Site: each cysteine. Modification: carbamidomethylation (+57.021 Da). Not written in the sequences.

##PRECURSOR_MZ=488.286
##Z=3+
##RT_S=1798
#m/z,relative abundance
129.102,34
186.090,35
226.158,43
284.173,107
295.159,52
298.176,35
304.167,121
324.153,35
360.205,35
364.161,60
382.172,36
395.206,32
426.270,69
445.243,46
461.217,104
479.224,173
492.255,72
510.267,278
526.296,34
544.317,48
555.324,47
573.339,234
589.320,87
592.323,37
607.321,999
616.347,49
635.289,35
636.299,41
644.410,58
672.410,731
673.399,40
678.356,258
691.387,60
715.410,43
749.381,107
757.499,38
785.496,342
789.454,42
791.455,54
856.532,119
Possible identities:
#1 KPTVFVLAPPEHK (0.99)
Modifications: none
Calculated mass: 1461.8344 Da
Explained intensity: 82%
Bonds covered: 8 of 12
Order not shown by the fragments: K1-P2, T3-V4, P10-E11, H12-K13
Peak annotations: 129.102 y1-H2O, 226.158 b2, 284.173 y2, 295.159 y5-H2O++, 298.176 int PTV, 304.167 y5++, 364.161 int PEH, 395.206 y3-H2O, 426.270 b4, 445.243 int PTVF, 461.217 int PPEH, 492.255 y4-H2O, 510.267 y4, 544.317 int PTVFV, 555.324 b5-H2O, 573.339 b5, 589.320 y5-H2O, 607.321 y5, 672.410 b6, 678.356 y6, 757.499 a7, 785.496 b7, 791.455 y7, 856.532 b8

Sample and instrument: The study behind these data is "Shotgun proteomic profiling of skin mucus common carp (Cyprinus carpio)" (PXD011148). The sample was taken from Cyprinus carpio. Conditions of this sample: material: skin mucus; treatment: non-exposed control; group: non-exposed control. The protease used was trypsin. Acquired on TripleTOF 5600.